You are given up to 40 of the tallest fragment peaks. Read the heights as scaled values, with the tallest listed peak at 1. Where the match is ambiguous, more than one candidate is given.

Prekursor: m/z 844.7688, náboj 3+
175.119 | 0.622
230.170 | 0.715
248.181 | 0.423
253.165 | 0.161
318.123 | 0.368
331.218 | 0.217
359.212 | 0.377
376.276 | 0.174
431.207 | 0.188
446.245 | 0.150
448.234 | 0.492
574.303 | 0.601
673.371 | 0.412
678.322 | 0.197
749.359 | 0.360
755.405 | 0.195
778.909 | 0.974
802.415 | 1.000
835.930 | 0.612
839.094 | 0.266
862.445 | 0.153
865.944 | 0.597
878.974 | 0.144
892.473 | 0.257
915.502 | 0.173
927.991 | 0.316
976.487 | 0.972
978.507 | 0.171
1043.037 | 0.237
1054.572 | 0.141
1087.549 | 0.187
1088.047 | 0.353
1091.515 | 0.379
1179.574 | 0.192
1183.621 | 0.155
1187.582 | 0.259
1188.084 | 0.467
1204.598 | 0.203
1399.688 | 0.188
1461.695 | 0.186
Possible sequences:
* (+229.16)-ESQVELREQIDNLATELC(+57.02)R 99%
Formula: C102[13C]4H179N30[15N]O38S
Explained intensity: 86%
Bond coverage: 16 of 18
Protein: SNARE-associated protein Snapin (SNAPIN, O95295)
Position in protein: 49-67
Measured neutral mass: 2531.285 Da
Assignments: 175.119 y1, 230.170 intact tag, 318.123 y2-NH3, 331.218 a1, 359.212 b1, 431.207 y3-NH3, 446.245 b2, 448.234 y3, 574.303 b3, 673.371 b4, 678.322 y5, 749.359 y6, 778.909 b11^2, 802.415 b5, 835.930 b12^2, 839.094 precursor-NH3^3, 862.445 y7, 865.944 y14^2, 892.473 b13^2, 915.502 b6, 927.991 b14^2, 976.487 y8, 978.507 b15^2, 1043.037 b16^2, 1054.572 b7-NH3, 1087.549 y18^2, 1088.047 y18^2 13C, 1091.515 y9, 1183.621 b8-NH3, 1187.582 y10-NH3, 1204.598 y10, 1461.695 y12

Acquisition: Sample: Homo sapiens. Experimental condition: material: lung tissue; clinical group: never-smoker lung adenocarcinoma without EGFR or ALK alteration; extract: tryptic peptides, high-pH reversed-phase fraction, global proteome; fraction: 22. Protease for the digest: trypsin. The instrument in this experiment was Q Exactive; ions were fragmented by HCD.